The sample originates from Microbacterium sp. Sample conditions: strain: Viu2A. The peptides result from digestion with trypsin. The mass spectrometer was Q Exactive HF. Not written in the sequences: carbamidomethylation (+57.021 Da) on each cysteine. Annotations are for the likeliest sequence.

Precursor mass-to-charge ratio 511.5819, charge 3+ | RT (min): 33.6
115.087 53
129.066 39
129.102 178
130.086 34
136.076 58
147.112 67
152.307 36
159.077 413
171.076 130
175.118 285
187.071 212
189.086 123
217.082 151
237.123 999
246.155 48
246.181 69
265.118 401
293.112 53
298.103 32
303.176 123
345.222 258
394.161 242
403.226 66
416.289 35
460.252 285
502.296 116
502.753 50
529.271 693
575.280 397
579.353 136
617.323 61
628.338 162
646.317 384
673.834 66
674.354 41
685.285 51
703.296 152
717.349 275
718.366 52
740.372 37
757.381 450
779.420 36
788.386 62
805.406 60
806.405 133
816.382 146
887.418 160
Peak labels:
a2	159.08
y5	575.28
y6	646.32
y4	460.25
y1	175.12
y7	717.35
y3	345.22
b2	187.07
b9	887.42
b7	703.30
b8	816.38
y13++	673.83
a8	788.39
b7-H2O	685.29
y2	246.16
Possible sequences:
  DATGRDSLAADDVAR | high, 99%
Chemical formula: C60H101N21O26 | Monoisotopic mass: 1531.7227 Da | Precursor error: +0.8 ppm | Explained intensity: 39% | Backbone bonds with an ion: 9 of 14 | Observed mass: 1531.724 Da | Order taken from the database: D1-A2, T3-S7